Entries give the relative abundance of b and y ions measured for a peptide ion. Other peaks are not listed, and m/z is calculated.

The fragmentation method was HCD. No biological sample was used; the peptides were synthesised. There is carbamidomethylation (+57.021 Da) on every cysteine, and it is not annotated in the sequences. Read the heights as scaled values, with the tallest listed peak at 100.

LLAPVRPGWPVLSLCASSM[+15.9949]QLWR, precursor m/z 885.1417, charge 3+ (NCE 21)
175.12 68 y1
227.18 47 b2
298.21 32 b3
361.20 100 y2
474.28 20 y3
497.74 11 y8(2+)
544.32 14 b10(2+)
577.76 27 y9(2+)
593.86 33 b11(2+)
602.34 27 y4
634.30 18 y10(2+)
650.40 45 b12(2+)
693.92 32 b13(2+)
734.36 9 y12(2+)
749.38 25 y5
830.47 34 b15(2+)
832.42 24 y14(2+)
836.41 52 y6
865.99 19 b16(2+)
909.51 19 b17(2+)
923.44 92 y7
925.46 18 y15(2+)
990.59 41 b9
994.48 68 y8
1147.11 20 b21(2+)
1154.51 83 y9
1178.61 18 y20(2+)
1186.71 15 b11
1299.79 15 b12
1354.62 27 y11

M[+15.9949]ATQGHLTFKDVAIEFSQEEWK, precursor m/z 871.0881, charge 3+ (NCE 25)
147.11 12 y1
333.19 11 y2
623.80 49 b11(2+)
673.33 60 b12(2+)
708.85 53 b13(2+)
765.39 73 b14(2+)
806.37 29 y6
829.91 45 b15(2+)
953.44 61 y7
1003.47 14 b9
1082.48 100 y8
1140.04 33 b20(2+)
1146.57 10 y19(2+)
1195.56 51 y9
1266.60 52 y10

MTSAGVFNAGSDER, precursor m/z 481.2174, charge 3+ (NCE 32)
175.12 26 y1
233.10 14 b2
304.16 100 y2
419.19 5 y3
448.19 12 b5
448.20 12 y8(2+)
506.22 8 y4
547.25 11 b6
563.24 66 y5
634.28 56 y6
694.32 5 b7
748.32 32 y7
895.39 14 y8

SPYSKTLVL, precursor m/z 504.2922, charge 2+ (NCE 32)
132.10 100 y1
185.09 88 b2
231.17 51 y2
332.67 3 b6(2+)
348.16 35 b3
389.21 12 b7(2+)
412.25 9 y7(2+)
435.19 20 b4
438.74 6 b8(2+)
460.78 79 y8(2+)
563.28 23 b5
573.40 15 y5
660.43 54 y6
664.33 28 b6
777.41 62 b7
823.49 48 y7
876.48 31 b8
920.55 4 y8

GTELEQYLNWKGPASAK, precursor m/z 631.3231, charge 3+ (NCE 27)
147.11 6 y1
159.08 23 b2
218.15 4 y2
288.12 29 b3
305.18 4 y3
329.70 2 y7(2+)
376.22 2 y4
401.20 8 b4
422.74 6 y8(2+)
473.27 4 y5
479.76 21 y9(2+)
530.25 4 b5
530.29 23 y6
536.30 21 y10(2+)
617.83 42 y11(2+)
658.30 1 b6
658.39 9 y7
681.86 48 y12(2+)
746.38 100 y13(2+)
802.93 74 y14(2+)
821.37 1 b7
844.47 6 y8
867.45 44 y15(2+)
873.43 1 b16(2+)
934.45 1 b8
958.51 10 y9
1048.49 1 b9
1071.59 5 y10
1234.66 3 y11
1362.72 1 y12

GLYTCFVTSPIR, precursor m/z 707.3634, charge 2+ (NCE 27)
171.11 12 b2
175.12 9 y1
288.20 1 y2
334.18 24 b3
385.26 38 y3
435.22 21 b4
472.29 51 y4
490.26 16 y8(2+)
540.78 10 y9(2+)
573.34 100 y5
595.25 6 b5
622.31 20 y10(2+)
672.40 73 y6
742.32 4 b6
819.47 93 y7
841.39 6 b7
942.44 2 b8
979.50 98 y8
1029.47 2 b9
1080.55 89 y9
1243.61 23 y10